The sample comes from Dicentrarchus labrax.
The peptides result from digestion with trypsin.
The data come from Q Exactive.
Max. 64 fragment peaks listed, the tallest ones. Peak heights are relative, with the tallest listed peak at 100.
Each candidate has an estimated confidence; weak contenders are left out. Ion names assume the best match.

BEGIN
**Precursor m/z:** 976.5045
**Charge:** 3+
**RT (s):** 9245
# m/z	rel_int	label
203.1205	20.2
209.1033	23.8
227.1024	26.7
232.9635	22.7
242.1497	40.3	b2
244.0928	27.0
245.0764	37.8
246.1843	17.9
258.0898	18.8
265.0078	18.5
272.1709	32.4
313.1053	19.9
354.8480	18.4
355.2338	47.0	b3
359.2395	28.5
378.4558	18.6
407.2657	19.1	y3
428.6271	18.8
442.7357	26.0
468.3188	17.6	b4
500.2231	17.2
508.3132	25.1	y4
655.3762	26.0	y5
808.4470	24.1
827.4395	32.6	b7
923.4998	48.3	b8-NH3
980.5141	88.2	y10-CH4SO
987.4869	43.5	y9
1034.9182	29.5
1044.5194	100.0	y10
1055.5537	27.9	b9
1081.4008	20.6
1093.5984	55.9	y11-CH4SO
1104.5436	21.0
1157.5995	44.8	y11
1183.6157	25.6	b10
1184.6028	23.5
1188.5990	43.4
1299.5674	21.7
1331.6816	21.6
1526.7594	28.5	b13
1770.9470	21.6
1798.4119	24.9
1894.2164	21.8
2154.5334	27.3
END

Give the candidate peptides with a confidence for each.
IQLINNMLDQVDEMIIGGGM(+15.99)AFTFLK, 90%

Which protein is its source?
Phosphoglycerate kinase (pgk1, A0A8C4IFY6), residues 222 to 247.

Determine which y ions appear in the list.
y3, y4, y5, y9, y10 and y11.

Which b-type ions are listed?
b2, b3, b4, b7, b9, b10 and b13.